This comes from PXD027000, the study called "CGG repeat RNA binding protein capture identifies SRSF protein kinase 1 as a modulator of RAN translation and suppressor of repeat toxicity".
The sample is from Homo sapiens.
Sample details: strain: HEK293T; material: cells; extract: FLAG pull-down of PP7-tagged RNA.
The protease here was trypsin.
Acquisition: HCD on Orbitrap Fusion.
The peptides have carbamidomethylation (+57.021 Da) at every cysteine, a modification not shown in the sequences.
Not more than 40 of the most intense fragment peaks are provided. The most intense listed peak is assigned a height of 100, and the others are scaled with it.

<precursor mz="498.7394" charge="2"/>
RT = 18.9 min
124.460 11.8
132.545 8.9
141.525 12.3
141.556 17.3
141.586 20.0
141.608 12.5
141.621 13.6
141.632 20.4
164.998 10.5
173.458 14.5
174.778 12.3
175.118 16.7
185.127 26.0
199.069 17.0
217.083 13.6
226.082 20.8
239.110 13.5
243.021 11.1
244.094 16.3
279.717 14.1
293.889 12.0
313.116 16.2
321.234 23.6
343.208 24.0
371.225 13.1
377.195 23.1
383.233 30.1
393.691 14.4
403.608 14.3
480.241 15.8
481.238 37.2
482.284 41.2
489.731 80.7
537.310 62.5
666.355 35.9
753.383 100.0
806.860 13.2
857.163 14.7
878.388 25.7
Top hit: ENSESEK[Label:13C(6)15N(2)]R[Label:13C(6)15N(4)]
Posterior probability: 99%
Close rivals: -
Elemental formula: C25[13C]12H63N7[15N]6O18 | Calculated mass: 995.4639 Da | Error: +0.4 ppm | Backbone bonds with an ion: 5 of 7 | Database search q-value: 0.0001 | From protein: Peptidyl-prolyl cis-trans isomerase G (PPIG, Q13427) | Protein positions: 656-663 | Stretches of unproven order: E1-N2, S5-E6
Interpreted peaks: 185.13 y1; 321.23 y2; 537.31 y4; 666.36 y5; 753.38 y6; 377.20 y6++; 244.09 b2; 226.08 b2-H2O; 313.12 b3-H2O; 489.73 prec-H2O++; 199.07 SE-H2O internal; 217.08 SE internal